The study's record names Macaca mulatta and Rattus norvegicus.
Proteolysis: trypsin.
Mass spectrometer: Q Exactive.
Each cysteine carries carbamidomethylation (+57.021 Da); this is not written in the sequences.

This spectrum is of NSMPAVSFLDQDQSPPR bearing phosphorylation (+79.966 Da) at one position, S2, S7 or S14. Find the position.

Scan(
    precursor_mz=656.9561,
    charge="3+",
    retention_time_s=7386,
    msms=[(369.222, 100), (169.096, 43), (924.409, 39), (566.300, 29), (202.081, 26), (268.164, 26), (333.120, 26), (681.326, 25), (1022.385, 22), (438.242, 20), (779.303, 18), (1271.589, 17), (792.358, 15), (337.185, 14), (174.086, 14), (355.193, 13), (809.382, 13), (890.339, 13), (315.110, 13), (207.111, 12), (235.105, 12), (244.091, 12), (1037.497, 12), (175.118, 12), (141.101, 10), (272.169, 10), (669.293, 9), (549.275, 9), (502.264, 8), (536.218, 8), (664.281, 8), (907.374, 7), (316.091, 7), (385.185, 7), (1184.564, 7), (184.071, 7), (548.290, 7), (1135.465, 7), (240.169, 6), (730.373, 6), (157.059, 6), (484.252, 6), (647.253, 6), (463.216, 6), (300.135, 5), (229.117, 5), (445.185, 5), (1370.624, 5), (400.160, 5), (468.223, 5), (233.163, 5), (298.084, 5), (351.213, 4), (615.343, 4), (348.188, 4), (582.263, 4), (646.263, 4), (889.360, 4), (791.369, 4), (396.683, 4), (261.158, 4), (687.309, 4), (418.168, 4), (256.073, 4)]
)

Position of the modification: S14. Written out: NSMPAVSFLDQDQS[Phospho]PPR. Supporting ion data: y4 at 536.218, y6 at 779.303 and y8 at 1022.385. Fit: S14, not S7. b2 at 202.081, b3 at 333.120 and y8 at 1022.385: consistent with S14, not with S2.

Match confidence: 0.99
Peak assignments: 175.118 (y1), 272.169 (y2), 369.222 (y3), 536.218 (y4), 664.281 (y5), 779.303 (y6), 1022.385 (y8), 1135.465 (y9), 202.081 (b2), 333.120 (b3), 687.309 (b7), 351.213 (y3-H2O), 438.242 (y4-H3PO4), 566.300 (y5-H3PO4), 646.263 (y5-H2O), 647.253 (y5-NH3), 681.326 (y6-H3PO4), 809.382 (y7-H3PO4), 890.339 (y7-NH3), 924.409 (y8-H3PO4), 1037.497 (y9-H3PO4), 1184.564 (y10-H3PO4), 1271.589 (y11-H3PO4), 184.071 (b2-H2O), 315.110 (b3-H2O), 316.091 (b3-NH3), 582.263 (b6-H2O), 669.293 (b7-H2O), 174.086 (a2), 141.101 (internal PA-CO), 169.096 (internal PA), 207.111 (internal SF-CO), 229.117 (internal LD), 233.163 (internal FL-CO), 235.105 (internal SF), 244.091 (internal DQ), 261.158 (internal FL), 268.164 (internal PAV), 300.135 (internal MPA), 348.188 (internal SFL), 355.193 (internal PAVS), 463.216 (internal SFLD), 502.264 (internal PAVSF), 615.343 (internal PAVSFL)